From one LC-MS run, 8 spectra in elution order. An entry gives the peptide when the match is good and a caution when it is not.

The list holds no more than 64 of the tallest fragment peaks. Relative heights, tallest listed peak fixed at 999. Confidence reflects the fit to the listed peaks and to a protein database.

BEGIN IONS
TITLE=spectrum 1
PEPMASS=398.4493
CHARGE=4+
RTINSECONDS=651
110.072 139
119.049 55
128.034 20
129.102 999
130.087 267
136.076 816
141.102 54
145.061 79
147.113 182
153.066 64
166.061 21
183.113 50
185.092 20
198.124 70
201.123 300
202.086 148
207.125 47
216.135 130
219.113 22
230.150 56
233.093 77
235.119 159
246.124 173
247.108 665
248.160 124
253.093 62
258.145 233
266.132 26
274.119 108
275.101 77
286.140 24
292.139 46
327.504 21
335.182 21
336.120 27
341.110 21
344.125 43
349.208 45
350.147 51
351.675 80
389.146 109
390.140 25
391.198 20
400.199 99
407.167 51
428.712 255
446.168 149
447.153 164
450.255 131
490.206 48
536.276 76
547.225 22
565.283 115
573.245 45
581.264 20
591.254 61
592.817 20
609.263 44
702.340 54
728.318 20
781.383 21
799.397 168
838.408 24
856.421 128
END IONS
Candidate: QYDISK(+57.02)PHDTTTK
ID confidence: 55%
Not ruled out: QYD(+57.02)ISKPHDTTTK (15%)
Peak identities under the best match: 129.102 is y1-H2O | 136.076 is imm(Y) | 130.087 is y1-NH3 | 147.113 is y1 | 799.397 is y7 | 110.072 is imm(H) | 450.255 is y4 | 248.160 is y2 | 565.283 is y5 | 389.146 is b3-H2O | 274.119 is b2-H2O | 400.199 is y7++ | 351.675 is y6++ | 275.101 is b2-NH3 | 536.276 is y9++ | 230.150 is y2-H2O | 702.340 is y6 | 350.147 is internal PHD | 349.208 is y3 | 781.383 is y7-H2O | 391.198 is y7-H2O++ | 592.817 is y10++

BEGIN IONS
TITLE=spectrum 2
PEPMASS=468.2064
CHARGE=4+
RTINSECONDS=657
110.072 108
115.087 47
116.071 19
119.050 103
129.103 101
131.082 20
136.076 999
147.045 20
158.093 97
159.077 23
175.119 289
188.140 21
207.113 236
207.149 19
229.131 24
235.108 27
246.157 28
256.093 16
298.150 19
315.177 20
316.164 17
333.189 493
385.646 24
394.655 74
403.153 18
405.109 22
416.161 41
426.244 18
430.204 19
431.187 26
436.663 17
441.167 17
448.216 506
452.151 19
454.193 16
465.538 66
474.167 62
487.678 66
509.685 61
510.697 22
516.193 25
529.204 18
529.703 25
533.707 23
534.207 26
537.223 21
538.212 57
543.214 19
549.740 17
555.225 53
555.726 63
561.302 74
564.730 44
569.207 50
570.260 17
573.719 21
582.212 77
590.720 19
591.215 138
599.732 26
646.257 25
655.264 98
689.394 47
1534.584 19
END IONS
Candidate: YATGEHPQGSDKLDSAR with a calcium ion in place of two protons (+37.947 Da) (unlocalised)
ID confidence: 90%
Peak identities: 136.076 is imm(Y) | 448.216 is y4 | 333.189 is y3 | 175.119 is y1 | 207.113 is a2 | 591.215 is b11++ | 110.072 is imm(H) | 655.264 is b12++ | 158.093 is y1-NH3 | 582.212 is b11-H2O++ | 561.302 is y5 | 689.394 is y6 | 246.157 is y2 | 235.108 is b2 | 431.187 is y4-NH3 | 646.257 is b12-H2O++ | 229.131 is y2-NH3 | 159.077 is internal TG | 131.082 is internal TG-CO | 315.177 is y3-H2O | 430.204 is y4-H2O | 316.164 is y3-NH3

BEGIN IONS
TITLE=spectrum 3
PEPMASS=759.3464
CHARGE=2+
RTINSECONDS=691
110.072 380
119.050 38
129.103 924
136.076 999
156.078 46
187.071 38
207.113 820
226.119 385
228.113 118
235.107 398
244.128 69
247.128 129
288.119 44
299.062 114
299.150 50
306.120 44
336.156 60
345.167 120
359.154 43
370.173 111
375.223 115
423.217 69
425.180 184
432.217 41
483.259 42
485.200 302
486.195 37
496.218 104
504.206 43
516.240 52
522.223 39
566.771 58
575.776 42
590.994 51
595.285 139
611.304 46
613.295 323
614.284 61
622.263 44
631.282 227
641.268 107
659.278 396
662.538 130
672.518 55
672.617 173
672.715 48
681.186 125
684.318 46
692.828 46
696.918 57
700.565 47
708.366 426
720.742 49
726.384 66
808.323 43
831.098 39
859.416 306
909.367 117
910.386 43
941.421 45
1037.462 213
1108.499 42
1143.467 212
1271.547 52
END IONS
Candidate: YATGEHPQGSDKLD
ID confidence: 99%
Termini: one end was not made by the enzyme
Peak identities: 136.076 is imm(Y) | 207.113 is a2 | 235.107 is b2 | 659.278 is b6 | 226.119 is internal PQ | 110.072 is imm(H) | 613.295 is internal PQGSDK | 859.416 is y8 | 485.200 is internal PQGSD | 631.282 is a6 | 1143.467 is b11 | 425.180 is internal TGEH | 247.128 is y2 | 375.223 is y3 | 370.173 is internal PQGS | 641.268 is b6-H2O | 244.128 is internal DK | 336.156 is b3 | 692.828 is b13++ | 684.318 is b13-NH3++ | 288.119 is internal TGE | 359.154 is internal ATGE | 504.206 is b5-H2O | 1108.499 is y10-NH3 | 522.223 is b5 | 187.071 is internal GE

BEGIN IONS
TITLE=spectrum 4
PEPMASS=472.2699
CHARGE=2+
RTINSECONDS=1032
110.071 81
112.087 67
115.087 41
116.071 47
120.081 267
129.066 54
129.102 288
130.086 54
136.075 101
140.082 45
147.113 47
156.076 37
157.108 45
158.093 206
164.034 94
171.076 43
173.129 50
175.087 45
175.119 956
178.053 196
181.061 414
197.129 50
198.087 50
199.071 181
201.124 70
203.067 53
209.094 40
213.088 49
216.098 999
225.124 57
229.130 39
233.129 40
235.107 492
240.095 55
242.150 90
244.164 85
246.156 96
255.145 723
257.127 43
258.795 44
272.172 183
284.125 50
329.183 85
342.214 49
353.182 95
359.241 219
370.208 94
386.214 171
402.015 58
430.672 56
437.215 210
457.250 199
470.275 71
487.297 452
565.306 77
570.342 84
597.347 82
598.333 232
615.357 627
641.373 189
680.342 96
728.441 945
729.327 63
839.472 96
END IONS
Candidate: SQLQQLAR
ID confidence: 99%
Peak identities: 216.098 is b2 | 175.119 is y1 | 728.441 is y6 | 615.357 is y5 | 487.297 is y4 | 598.333 is y5-NH3 | 359.241 is y3 | 158.093 is y1-NH3 | 199.071 is b2-NH3 | 839.472 is y7-NH3 | 246.156 is y2 | 370.208 is internal QLQ | 242.150 is internal QL | 329.183 is b3 | 470.275 is y4-NH3 | 112.087 is imm(R-NH3) | 198.087 is b2-H2O | 342.214 is y3-NH3 | 157.108 is y1-H2O | 257.127 is internal QQ | 229.130 is y2-NH3

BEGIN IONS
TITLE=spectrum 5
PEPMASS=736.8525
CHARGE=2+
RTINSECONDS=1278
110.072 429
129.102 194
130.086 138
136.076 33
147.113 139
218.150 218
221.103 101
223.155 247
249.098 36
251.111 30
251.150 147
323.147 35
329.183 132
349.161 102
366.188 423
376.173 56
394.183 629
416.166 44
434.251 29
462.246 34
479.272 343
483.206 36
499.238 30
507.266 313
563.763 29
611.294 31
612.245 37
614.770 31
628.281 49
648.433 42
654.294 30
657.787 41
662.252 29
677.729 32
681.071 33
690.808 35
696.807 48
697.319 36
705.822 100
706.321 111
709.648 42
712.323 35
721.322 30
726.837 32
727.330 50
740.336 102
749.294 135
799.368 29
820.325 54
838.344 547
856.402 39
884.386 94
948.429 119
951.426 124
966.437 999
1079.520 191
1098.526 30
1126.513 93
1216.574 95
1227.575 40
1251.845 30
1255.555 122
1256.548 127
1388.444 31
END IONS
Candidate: none found

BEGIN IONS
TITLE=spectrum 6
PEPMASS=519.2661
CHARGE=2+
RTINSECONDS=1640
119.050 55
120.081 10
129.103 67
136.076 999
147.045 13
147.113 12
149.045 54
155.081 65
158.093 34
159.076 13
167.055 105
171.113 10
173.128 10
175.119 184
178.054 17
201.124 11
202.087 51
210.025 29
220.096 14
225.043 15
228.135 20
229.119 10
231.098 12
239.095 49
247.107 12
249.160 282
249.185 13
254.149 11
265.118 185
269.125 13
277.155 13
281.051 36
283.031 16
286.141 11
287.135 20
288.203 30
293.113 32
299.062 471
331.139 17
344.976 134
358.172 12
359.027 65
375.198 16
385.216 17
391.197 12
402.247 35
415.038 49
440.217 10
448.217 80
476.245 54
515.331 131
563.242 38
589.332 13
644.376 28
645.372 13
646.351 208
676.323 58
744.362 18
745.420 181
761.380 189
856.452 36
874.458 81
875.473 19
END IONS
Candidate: not identified

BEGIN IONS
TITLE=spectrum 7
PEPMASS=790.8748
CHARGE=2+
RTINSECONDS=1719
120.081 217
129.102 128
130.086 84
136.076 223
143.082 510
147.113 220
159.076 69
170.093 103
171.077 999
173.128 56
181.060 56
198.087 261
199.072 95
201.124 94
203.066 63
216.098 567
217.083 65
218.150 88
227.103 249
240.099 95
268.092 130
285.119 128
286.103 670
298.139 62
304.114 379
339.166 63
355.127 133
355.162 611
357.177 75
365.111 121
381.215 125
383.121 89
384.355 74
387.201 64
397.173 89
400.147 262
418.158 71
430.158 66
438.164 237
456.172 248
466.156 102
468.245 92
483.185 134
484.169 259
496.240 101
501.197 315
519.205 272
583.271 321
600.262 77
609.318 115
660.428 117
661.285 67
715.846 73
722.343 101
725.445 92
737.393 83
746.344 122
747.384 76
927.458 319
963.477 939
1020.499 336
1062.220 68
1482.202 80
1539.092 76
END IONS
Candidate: (+57.02)-GTSDTVPEQLDYAK
ID confidence: 75%
Peak identities: 963.477 is y8 | 286.103 is internal TSD-H2O | 355.162 is internal PEQ | 216.098 is b2 | 304.114 is internal TSD | 583.271 is internal PEQLD | 501.197 is b5-H2O | 519.205 is b5 | 400.147 is b4-H2O | 198.087 is b2-H2O | 136.076 is imm(Y) | 147.113 is y1 | 285.119 is b3-H2O | 129.102 is y1-H2O | 381.215 is y3 | 609.318 is y5 | 496.240 is y4 | 201.124 is y2-NH3 | 468.245 is internal PEQL | 218.150 is y2 | 130.086 is y1-NH3 | 600.262 is b6-H2O | 357.177 is internal QLD | 418.158 is b4

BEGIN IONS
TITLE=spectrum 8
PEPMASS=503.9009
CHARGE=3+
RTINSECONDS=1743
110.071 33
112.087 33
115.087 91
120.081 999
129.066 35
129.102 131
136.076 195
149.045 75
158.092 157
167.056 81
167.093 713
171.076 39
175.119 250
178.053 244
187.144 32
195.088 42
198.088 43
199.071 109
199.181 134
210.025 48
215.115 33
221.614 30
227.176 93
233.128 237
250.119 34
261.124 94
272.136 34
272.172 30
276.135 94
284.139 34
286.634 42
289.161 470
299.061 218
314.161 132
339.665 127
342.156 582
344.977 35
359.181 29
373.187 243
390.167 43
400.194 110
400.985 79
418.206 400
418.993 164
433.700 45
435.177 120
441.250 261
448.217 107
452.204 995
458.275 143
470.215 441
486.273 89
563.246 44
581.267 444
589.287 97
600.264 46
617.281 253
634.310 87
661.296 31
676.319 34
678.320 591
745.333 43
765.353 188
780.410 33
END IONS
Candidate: (+57.02)-HFQFQSPYEGGR
ID confidence: 65%
Not ruled out: H(+57.02)FQFQSPYEGGR (25%)
Peak identities under the best match: 120.081 is imm(F) | 452.204 is b3-H2O | 167.093 is a1 | 678.320 is y6 | 342.156 is b2 | 289.161 is y3 | 581.267 is y5 | 470.215 is b3 | 418.206 is y4 | 617.281 is b4 | 175.119 is y1 | 233.128 is internal PY-CO | 136.076 is imm(Y) | 765.353 is y7 | 158.092 is y1-NH3 | 314.161 is a2 | 339.665 is y6++ | 400.194 is y4-H2O | 589.287 is a4 | 261.124 is internal PY | 276.135 is internal FQ | 390.167 is internal PYE | 195.088 is b1 | 272.136 is y3-NH3 | 110.071 is imm(H) | 112.087 is imm(R-NH3) | 215.115 is y2-NH3 | 661.296 is y6-NH3

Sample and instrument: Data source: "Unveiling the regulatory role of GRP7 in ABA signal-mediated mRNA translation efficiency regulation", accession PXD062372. The biological material was derived from Arabidopsis thaliana. Conditions of this sample: material: seedlings, 3 days old; strain: Col-0; genotype: wild type (no FLAG tag); extract: anti-FLAG immunoprecipitate; method: in-gel digest, nanoLC-MS/MS Q Exactive. Proteolysis was carried out with trypsin. The spectra were recorded with HCD fragmentation.